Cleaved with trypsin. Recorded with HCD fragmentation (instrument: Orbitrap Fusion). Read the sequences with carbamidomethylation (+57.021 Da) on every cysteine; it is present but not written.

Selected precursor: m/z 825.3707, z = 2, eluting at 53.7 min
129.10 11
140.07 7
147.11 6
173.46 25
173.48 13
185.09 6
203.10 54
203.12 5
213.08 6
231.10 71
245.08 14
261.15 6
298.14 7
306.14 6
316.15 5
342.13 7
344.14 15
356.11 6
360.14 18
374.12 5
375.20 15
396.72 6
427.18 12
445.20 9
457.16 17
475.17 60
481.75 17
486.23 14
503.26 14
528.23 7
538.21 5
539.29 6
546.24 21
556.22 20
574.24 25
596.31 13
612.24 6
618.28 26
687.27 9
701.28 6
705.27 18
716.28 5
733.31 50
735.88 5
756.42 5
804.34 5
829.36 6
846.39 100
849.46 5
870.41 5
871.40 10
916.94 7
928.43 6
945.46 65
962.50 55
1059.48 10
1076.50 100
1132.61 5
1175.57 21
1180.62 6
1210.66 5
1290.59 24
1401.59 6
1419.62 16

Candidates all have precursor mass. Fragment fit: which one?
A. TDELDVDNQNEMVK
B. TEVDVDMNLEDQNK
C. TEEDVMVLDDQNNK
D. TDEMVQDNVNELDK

Final answer: C, TEEDVMVLDDQNNK.

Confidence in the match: 0.99
Explained peaks:
mz,ion
147.11,y_1
261.15,y_2
375.20,y_3
503.26,y_4
618.28,y_5
733.31,y_6
846.39,y_7
945.46,y_8
1076.50,y_9
1175.57,y_10
1290.59,y_11
1419.62,y_12
231.10,b_2
360.14,b_3
475.17,b_4
574.24,b_5
705.27,b_6
804.34,b_7
129.10,y_1-H2O
486.23,y_4-NH3
716.28,y_6-NH3
829.36,y_7-NH3
928.43,y_8-NH3
1059.48,y_9-NH3
213.08,b_2-H2O
342.13,b_3-H2O
457.16,b_4-H2O
556.22,b_5-H2O
687.27,b_6-H2O
203.10,a_2
546.24,a_5
245.08,int. ED
344.14,int. EDV
356.11,int. EED-H2O
374.12,int. EED